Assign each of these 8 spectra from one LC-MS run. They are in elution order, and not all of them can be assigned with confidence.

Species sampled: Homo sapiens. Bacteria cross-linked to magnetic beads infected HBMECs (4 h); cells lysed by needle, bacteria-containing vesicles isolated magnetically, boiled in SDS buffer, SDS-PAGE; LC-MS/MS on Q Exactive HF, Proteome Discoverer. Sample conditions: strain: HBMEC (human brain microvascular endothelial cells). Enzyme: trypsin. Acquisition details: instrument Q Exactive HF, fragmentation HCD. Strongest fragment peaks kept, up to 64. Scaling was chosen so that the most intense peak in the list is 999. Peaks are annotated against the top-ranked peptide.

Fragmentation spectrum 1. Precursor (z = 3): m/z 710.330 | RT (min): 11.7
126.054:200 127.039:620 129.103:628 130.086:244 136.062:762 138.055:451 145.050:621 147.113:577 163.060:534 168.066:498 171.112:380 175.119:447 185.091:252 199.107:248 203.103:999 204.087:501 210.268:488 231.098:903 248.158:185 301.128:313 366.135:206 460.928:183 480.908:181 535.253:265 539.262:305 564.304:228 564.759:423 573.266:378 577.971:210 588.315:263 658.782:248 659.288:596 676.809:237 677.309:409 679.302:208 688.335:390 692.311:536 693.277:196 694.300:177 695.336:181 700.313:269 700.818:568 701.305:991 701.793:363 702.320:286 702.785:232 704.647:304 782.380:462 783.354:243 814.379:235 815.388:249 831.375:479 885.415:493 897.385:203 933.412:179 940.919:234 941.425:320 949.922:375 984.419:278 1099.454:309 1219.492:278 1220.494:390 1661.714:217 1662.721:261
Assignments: y1-H2O+ = 129.10 | y1-NH3+ = 130.09 | y1+ = 147.11 | a2+ = 203.10 | b2+ = 231.10 | y2+ = 248.16 | y5+ = 564.30 | b10-NH3++ = 564.76 | b10++ = 573.27 | y6+ = 695.34 | precursor-NH3+++ = 704.65 | y7+ = 782.38 | y16++ = 885.42 | y8+ = 897.39 | y17-H2O++ = 940.92 | y17-NH3++ = 941.43 | y17++ = 949.92 | y9+ = 984.42 | y10+ = 1099.45
Shortlist:
- TEEGLKDKEDSDSMTNTTK	fairly confident
Monoisotopic mass: 2127.9478 Da; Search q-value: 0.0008

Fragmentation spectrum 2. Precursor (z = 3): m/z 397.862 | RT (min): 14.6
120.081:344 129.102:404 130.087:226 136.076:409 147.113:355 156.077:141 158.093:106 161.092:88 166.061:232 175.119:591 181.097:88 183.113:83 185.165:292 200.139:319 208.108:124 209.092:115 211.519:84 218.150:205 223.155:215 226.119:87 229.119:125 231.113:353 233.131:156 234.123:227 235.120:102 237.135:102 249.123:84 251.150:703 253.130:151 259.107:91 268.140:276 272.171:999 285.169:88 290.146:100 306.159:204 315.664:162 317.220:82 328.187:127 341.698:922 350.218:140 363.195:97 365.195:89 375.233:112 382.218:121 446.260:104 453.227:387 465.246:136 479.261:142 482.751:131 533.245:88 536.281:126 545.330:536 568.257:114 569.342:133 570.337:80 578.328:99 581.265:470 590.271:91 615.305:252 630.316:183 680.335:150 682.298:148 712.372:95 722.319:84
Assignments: imm. F = 120.08 | y1-NH3+ = 158.09 | y1+ = 175.12 | b2-NH3+ = 268.14 | b2+ = 285.17 | y2+ = 306.16 | b3-NH3+ = 365.20 | b3+ = 382.22 | y3+ = 453.23 | y4+ = 568.26 | y6+ = 682.30 | b7-NH3+ = 722.32
Shortlist:
- QRPQGGDFMR	confident
Monoisotopic mass: 1190.5615 Da; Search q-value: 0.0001
Probably co-isolated: LHVEVAK [z=2] - y1+ = 147.11 | y2+ = 218.15 | b2+ = 251.15 | y3+ = 317.22 | b3+ = 350.22 | y4+ = 446.26 | b4+ = 479.26 | y5+ = 545.33 | b5+ = 578.33

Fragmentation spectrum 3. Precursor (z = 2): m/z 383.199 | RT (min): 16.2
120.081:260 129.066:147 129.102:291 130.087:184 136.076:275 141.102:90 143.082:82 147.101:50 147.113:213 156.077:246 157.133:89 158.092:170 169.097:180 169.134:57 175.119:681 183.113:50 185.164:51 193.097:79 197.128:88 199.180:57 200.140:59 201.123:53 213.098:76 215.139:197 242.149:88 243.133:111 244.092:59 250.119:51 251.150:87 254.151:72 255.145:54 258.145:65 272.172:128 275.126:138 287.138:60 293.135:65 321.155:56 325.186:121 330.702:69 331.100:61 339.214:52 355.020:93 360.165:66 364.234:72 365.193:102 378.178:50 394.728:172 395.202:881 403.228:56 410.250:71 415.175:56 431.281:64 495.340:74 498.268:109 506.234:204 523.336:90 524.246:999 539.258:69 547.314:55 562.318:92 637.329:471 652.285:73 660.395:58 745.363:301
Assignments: imm. Y = 136.08 | a2+ = 157.13 | y1-NH3+ = 158.09 | y1+ = 175.12 | b3+ = 242.15 | y3-NH3+ = 378.18 | y3+ = 395.20 | y4-H2O+ = 506.23 | y4+ = 524.25
Shortlist:
- LAGEYGR	tentative

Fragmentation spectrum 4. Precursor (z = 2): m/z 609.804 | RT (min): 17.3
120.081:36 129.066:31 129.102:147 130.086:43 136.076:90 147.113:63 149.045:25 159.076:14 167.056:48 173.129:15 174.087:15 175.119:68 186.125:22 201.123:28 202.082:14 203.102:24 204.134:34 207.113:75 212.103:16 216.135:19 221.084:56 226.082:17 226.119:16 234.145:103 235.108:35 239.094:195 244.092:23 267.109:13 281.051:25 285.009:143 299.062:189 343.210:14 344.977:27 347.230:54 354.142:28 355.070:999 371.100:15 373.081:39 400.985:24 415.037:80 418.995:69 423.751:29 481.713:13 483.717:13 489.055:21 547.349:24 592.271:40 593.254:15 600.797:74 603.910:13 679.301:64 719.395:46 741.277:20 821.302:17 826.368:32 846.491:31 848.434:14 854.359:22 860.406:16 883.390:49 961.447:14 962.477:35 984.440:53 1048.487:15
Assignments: y1-H2O+ = 129.10 | y1-NH3+ = 130.09 | y1+ = 147.11 | y2-H2O+ = 216.14 | y2+ = 234.15 | y3+ = 347.23 | b3-NH3+ = 354.14 | y5+ = 547.35 | precursor-H2O++ = 600.80 | y7+ = 719.40 | b7-H2O+ = 741.28 | y8+ = 848.43 | b8-H2O+ = 854.36 | y9+ = 962.48
Shortlist:
- QQNEGDSIISK	fairly confident
Monoisotopic mass: 1217.5888 Da; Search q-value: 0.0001
Probably co-isolated: AYTGFSSNSER [z=2] - y1+ = 175.12 | b2+ = 235.11 | y5+ = 592.27 | y6+ = 679.30 | y7+ = 826.37 | y8+ = 883.39 | y9+ = 984.44

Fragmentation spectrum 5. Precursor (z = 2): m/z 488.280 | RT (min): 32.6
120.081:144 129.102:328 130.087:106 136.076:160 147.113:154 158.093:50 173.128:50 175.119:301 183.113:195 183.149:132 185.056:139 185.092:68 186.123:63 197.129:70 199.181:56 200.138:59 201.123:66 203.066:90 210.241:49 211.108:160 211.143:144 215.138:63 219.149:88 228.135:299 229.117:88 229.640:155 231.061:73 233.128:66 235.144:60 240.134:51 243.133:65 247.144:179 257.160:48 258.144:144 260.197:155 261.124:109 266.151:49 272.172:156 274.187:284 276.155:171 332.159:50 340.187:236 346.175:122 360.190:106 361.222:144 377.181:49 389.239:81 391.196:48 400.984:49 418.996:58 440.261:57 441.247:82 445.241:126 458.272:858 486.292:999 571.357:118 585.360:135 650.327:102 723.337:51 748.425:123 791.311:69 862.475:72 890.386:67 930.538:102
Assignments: y1-H2O+ = 129.10 | y1-NH3+ = 130.09 | imm. Y = 136.08 | y1+ = 147.11 | a2+ = 200.14 | b2-NH3+ = 211.11 | b2+ = 228.14 | y2-H2O+ = 258.14 | y2+ = 276.16 | internal-PLE = 340.19 | internal-YVP = 360.19 | internal-NYV = 377.18 | y3+ = 389.24 | b3+ = 391.20 | y4+ = 486.29 | y5+ = 585.36 | y6+ = 748.43
Shortlist:
- LNYVPLEK	confident
Monoisotopic mass: 974.5437 Da; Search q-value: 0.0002

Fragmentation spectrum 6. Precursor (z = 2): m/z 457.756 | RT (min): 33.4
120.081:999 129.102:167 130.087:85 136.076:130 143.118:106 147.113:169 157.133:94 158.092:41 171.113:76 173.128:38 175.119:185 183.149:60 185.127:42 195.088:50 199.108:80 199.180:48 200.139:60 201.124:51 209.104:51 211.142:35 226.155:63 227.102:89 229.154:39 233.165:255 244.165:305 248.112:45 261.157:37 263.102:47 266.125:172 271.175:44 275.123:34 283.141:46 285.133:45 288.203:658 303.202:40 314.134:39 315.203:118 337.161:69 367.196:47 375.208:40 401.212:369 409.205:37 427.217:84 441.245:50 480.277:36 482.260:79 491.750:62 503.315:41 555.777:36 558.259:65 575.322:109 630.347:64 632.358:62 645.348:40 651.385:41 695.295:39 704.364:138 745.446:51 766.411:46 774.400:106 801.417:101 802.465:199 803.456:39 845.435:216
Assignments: y1-H2O+ = 129.10 | y1-NH3+ = 130.09 | y1+ = 147.11 | a2+ = 183.15 | b2+ = 211.14 | y2-H2O+ = 226.16 | y2+ = 244.17 | internal-PES = 314.13 | y3+ = 375.21 | y7++ = 401.21 | b4-H2O+ = 409.21 | b4+ = 427.22 | internal-PESLM = 558.26 | y5+ = 575.32 | y6+ = 704.36 | y7+ = 801.42
Shortlist:
- LPESLMPK	confident
Monoisotopic mass: 913.4943 Da; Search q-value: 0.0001

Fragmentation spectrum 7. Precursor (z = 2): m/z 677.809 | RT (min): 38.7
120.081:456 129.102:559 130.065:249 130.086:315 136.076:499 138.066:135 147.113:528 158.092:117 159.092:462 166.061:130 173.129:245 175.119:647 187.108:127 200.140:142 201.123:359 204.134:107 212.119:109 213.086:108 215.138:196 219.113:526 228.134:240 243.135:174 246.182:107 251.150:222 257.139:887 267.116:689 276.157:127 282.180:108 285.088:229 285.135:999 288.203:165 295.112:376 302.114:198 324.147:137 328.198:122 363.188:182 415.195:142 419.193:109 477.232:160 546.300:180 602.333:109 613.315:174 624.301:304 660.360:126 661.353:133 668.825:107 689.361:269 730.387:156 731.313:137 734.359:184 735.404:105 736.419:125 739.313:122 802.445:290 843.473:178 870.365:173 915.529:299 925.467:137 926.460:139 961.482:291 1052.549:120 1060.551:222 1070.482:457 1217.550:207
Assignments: imm. F = 120.08 | y1-H2O+ = 129.10 | y1-NH3+ = 130.09 | y1+ = 147.11 | a2+ = 257.14 | y2+ = 276.16 | b2+ = 285.14 | y3+ = 363.19 | y4+ = 477.23 | y5+ = 624.30 | b6+ = 731.31 | y7+ = 870.37 | y9+ = 1070.48 | y10+ = 1217.55
Shortlist:
- HFSIMDFNSEK	confident
Monoisotopic mass: 1353.6023 Da; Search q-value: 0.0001

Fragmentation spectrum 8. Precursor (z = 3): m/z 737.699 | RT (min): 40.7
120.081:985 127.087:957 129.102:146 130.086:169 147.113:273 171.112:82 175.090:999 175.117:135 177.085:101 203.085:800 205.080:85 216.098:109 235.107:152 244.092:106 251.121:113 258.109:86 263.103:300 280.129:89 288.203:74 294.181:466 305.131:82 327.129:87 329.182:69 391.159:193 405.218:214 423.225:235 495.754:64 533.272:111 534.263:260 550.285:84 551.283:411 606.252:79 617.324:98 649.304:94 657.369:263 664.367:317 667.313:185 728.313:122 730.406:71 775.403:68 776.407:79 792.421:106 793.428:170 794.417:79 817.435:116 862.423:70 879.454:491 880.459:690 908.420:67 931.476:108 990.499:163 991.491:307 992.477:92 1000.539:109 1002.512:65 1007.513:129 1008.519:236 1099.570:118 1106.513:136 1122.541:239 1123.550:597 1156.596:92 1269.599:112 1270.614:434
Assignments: imm. F = 120.08 | y1+ = 175.12 | y10++ = 550.29 | y5+ = 617.32 | b6-H2O+ = 649.30 | b6+ = 667.31 | y6+ = 730.41 | y7+ = 817.44 | b9+ = 908.42 | y8+ = 931.48 | y9+ = 1002.51 | y10+ = 1099.57 | y11+ = 1156.60
Shortlist:
- HLNSSQPSGFGPANSLEDVVR	confident
Monoisotopic mass: 2210.0716 Da; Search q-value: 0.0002